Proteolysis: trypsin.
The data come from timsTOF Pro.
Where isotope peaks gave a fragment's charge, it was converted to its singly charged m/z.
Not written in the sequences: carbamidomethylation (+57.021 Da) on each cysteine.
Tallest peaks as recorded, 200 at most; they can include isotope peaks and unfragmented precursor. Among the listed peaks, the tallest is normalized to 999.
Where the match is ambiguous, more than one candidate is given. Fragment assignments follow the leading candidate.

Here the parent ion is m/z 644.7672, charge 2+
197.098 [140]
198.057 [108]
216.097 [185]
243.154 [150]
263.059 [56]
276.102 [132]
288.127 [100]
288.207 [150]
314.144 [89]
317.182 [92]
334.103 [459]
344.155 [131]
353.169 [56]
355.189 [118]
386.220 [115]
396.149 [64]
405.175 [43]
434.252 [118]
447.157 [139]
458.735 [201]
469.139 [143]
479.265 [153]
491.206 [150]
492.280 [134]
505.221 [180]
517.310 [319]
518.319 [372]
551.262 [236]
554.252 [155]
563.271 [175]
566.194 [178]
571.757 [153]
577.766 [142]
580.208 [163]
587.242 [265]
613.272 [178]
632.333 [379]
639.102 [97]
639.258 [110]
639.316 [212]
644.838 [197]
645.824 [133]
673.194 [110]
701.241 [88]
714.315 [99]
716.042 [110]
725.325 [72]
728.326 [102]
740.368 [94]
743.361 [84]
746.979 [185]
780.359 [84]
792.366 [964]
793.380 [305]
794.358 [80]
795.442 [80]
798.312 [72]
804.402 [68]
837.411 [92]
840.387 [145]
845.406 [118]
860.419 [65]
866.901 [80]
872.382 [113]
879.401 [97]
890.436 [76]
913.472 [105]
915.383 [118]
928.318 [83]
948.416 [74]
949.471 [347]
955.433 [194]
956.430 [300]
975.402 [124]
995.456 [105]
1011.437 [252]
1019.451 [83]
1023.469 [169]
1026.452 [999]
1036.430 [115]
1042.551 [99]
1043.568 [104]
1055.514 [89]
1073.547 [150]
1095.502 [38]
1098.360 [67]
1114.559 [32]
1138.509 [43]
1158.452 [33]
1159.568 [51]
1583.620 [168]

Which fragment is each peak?
y2 at 288.207, b3 at 334.103, y8-NH3(2+) at 505.221, y4 at 517.310, y5 at 632.333, y6 at 792.366, y7 at 955.433, y8 at 1026.452

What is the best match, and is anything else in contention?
{"DM[+15.9949]AYCDTQLR": "99%"}

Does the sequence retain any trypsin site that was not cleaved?
No.